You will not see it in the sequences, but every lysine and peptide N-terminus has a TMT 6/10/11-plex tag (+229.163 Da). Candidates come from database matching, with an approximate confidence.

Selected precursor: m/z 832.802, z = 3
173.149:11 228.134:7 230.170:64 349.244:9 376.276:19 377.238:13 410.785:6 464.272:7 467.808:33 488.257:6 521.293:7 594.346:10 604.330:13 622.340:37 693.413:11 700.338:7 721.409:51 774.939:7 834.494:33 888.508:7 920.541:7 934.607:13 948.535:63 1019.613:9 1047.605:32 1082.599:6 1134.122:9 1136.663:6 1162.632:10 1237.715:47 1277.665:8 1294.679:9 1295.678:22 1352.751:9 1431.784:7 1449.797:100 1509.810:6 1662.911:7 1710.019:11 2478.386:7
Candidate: FSGTVLNVPDTSDNSKK (confidence 99%)
Elemental formula: C101[13C]12H185N24[15N]3O35 | Calculated monoisotopic mass: 2495.3840 Da | Bonds covered: 14 of 16 | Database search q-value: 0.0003 | Protein: Serine/threonine-protein kinase MRCK beta (CDC42BPB, A0A8C0S663) | Residues: 1571-1587 | Protein's organism: Canis lupus
Labelled peaks:
228.134,internal LN
230.170,intact tag
349.244,a1
376.276,y1
377.238,b1
410.785,y3++
464.272,b2
467.808,y4++
521.293,b3
594.346,a4
604.330,b4-H2O
622.340,b4
693.413,a5
721.409,b5
774.939,y10++
834.494,b6
888.508,y12++
920.541,a7
934.607,y4
948.535,b7
1019.613,a8
1047.605,b8
1136.663,y6
1237.715,y7
1352.751,y8
1431.784,y9-H2O
1449.797,y9
1662.911,y11

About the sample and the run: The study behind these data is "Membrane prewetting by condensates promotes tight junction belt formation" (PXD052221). The analysed material came from Canis lupus familiaris. Recorded for this sample: strain: MDCK-II. Enzymatic digestion was performed using trypsin. Source instrument: Orbitrap Fusion Lumos.